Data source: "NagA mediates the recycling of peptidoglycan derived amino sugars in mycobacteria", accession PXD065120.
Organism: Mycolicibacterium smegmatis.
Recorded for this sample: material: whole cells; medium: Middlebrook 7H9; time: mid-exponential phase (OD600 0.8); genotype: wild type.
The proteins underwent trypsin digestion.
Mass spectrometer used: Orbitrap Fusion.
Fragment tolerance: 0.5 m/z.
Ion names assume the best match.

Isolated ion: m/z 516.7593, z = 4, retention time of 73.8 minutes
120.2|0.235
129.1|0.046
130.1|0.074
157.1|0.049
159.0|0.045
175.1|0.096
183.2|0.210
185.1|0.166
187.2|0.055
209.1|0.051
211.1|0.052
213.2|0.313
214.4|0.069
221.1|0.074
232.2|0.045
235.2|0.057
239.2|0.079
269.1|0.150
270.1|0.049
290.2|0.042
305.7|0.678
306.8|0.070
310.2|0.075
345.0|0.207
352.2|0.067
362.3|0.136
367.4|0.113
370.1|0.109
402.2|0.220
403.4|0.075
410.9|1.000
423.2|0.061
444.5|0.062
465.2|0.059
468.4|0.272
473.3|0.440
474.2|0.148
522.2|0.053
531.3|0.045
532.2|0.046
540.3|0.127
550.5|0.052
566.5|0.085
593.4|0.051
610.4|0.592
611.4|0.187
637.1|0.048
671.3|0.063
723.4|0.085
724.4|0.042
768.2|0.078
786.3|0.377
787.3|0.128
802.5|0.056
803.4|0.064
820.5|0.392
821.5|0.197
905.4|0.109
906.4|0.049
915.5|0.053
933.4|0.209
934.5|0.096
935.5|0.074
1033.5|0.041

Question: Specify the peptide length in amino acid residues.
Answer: Residue count: 19.

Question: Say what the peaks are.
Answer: 175.1 is y1, 402.2 is y4, 473.3 is y5, 610.4 is y6, 305.7 is y6++, 723.4 is y7, 362.3 is y7++, 820.5 is y8, 410.9 is y8++, 468.4 is y9++, 566.5 is y11++, 269.1 is b2, 370.1 is b3, 540.3 is b5, 786.3 is b7, 933.4 is b8, 157.1 is y1-H2O, 802.5 is y8-H2O, 803.4 is y8-NH3, 352.2 is b3-H2O, 768.2 is b7-H2O, 905.4 is a8, 345.0 is y10+++ or y3, 120.2 is imm. F, 403.4 is y4 isotope, 474.2 is y5 isotope, 611.4 is y6 isotope, 724.4 is y7 isotope, 787.3 is b7 isotope, 821.5 is y8 isotope, 934.5 is b8 isotope

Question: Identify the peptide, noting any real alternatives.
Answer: MHTLGMDFVPDPIHAGGLR
Match confidence: 0.99

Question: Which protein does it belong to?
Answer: tryptophan synthase (MSMEI_3224, I7G1M3), residues 326 to 344.

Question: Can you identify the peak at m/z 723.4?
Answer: mz=723.4; ion=y7; description=the last 7 residues (IHAGGLR), charge 1+

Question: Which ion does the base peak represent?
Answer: Ion y8++ is the peak at m/z 410.9: the last 8 residues (PIHAGGLR), charge 2+.